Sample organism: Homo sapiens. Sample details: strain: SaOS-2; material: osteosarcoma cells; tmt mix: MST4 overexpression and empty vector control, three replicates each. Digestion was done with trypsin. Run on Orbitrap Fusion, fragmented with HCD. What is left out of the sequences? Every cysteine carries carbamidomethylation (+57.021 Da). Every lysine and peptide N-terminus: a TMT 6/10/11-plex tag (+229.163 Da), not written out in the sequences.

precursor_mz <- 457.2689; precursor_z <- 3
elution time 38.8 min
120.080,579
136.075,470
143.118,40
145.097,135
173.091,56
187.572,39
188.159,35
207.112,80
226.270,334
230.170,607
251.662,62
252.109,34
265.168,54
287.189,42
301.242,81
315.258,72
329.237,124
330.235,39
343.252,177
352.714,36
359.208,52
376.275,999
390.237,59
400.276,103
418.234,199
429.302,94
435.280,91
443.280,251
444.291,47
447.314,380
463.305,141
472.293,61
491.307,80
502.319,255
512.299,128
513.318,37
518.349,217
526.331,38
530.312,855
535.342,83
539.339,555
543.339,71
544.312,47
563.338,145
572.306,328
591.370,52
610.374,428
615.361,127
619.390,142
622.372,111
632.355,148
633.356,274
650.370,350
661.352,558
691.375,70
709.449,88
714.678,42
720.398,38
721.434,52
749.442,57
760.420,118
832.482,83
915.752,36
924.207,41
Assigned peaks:
ion	m/z
y1	376.28
b3	530.31
intact tag	230.17
b4	661.35
y2	539.34
imm(Y)	136.08
y3	610.37
a4	633.36
a3	502.32
b2	443.28
b3-H2O	512.30
b1	329.24
b5	760.42
y4	709.45
a1	301.24
Assignment: VNSMVAYK, 99%
Modified residues: only the fixed ones
Molecular formula: C56[13C]8H106N12[15N]2O16S
Calculated mass: 1368.7841 Da
Precursor error: +0.6 ppm
From protein: Mitotic spindle assembly checkpoint protein MAD2A (MAD2L1, Q13257)
Location: 193-200
Precursor neutral mass: 1368.785 Da
Order taken from the database: none